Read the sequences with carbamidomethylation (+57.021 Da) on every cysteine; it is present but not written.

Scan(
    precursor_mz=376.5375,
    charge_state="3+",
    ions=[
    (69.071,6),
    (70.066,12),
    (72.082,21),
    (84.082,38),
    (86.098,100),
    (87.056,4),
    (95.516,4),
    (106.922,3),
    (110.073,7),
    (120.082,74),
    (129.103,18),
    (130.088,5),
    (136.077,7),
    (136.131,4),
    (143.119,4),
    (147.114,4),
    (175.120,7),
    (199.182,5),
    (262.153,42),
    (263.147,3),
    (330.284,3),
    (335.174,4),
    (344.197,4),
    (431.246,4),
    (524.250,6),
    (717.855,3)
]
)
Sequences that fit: unidentified

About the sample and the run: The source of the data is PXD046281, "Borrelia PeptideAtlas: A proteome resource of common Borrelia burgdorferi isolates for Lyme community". The sample under study is from Borreliella burgdorferi. Sample details: strain: B31; time: stationary phase; method: Q Exactive.